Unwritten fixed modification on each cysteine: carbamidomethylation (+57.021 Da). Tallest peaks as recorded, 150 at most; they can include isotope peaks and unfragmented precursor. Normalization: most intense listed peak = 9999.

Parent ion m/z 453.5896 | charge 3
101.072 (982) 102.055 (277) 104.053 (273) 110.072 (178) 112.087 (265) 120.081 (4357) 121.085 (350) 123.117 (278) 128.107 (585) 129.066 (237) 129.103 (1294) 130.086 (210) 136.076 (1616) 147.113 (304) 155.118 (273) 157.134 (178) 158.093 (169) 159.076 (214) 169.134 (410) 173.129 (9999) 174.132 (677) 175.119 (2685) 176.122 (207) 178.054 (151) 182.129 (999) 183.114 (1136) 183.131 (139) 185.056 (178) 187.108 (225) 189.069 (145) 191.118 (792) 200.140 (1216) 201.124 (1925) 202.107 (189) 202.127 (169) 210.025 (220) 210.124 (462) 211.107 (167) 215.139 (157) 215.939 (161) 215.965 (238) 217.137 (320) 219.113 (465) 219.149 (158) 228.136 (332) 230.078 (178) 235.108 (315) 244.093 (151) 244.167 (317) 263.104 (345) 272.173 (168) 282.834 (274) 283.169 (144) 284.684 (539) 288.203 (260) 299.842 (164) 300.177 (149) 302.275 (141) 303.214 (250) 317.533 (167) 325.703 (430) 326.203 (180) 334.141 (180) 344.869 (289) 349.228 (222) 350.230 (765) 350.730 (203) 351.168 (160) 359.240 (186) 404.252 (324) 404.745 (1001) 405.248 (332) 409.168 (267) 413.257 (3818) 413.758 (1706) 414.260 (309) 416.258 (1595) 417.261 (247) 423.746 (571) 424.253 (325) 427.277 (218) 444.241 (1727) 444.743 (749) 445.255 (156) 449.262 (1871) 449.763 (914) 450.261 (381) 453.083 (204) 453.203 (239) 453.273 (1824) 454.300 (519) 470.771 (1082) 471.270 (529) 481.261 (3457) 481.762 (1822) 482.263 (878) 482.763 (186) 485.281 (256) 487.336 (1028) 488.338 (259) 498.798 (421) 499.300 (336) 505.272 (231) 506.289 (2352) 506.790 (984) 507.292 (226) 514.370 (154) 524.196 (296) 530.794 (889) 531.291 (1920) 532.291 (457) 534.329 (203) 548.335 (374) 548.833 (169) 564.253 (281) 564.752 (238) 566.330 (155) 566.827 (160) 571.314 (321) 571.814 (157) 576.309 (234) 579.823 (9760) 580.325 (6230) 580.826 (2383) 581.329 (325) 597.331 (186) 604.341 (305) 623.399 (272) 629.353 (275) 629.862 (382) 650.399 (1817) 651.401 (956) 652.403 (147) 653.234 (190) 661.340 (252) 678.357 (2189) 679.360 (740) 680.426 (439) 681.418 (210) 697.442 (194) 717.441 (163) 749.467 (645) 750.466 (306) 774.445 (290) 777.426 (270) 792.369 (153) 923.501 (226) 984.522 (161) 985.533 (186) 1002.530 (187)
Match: TVFADQGPVLRR
How sure: firm, 99%
Molecular formula: C60H99N19O17 | Calculated monoisotopic mass: 1357.7466 Da | Precursor mass error: +0.2 ppm | Bonds covered: 7 of 11 | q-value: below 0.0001 | Source protein: Large ribosomal subunit protein uL22c (rpl22, D1J747) | Neutral mass: 1357.747 Da | Order not shown by the fragments: G7-R11
Ion assignments: imm(Q) = 101.072, imm(R-NH3) = 112.087, imm(F) = 120.081, imm(F) iso1 = 121.085, y(1)-NH3 = 158.093, a(2) = 173.129, a(2) iso1 = 174.132, y(1) = 175.119, y(1) iso1 = 176.122, b(2)-H2O = 183.114, int. FA-CO = 191.118, b(2) = 201.124, b(2) iso1 = 202.127, int. FA = 219.113, int. DQ = 244.093, int. FAD = 334.141, y(6)++ = 349.228, y(7)-NH3++ = 404.745, y(7)-NH3++ iso1 = 405.248, y(7)++ = 413.257, y(7)++ iso1 = 413.758, y(7)++ iso2 = 414.260, y(3)-NH3 = 427.277, y(8)++ = 470.771, y(8)++ iso1 = 471.270, y(9)++ = 506.289, y(9)++ iso1 = 506.790, y(9)++ iso2 = 507.292, y(10)-NH3++ = 571.314, y(10)-NH3++ iso1 = 571.814, y(10)++ = 579.823, y(10)++ iso1 = 580.325, y(10)++ iso2 = 580.826, y(10)++ iso3 = 581.329, y(5)-NH3 = 623.399, y(11)++ = 629.353, y(6)-NH3 = 680.426, y(6) = 697.442, y(8)-NH3 = 923.501
Further peaks fit a co-eluting peptide: QVFDGAIR (2+), giving b(2) = 228.136, y(2) = 288.203, y(3) = 359.240, y(5) = 531.291, y(6) = 678.357, y(7) = 777.426

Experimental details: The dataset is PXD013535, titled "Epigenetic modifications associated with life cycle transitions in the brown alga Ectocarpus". The sample comes from Ectocarpus siliculosus. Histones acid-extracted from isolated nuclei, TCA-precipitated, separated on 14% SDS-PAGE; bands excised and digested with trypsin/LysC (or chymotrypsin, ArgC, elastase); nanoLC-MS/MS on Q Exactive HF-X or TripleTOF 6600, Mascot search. Recorded for this sample: strain: Ec32; material: histones from isolated nuclei; extract: acid-extracted histones, SDS-PAGE gel band, protease digest. Digestion enzyme: trypsin. Acquired on Q Exactive HF-X with HCD.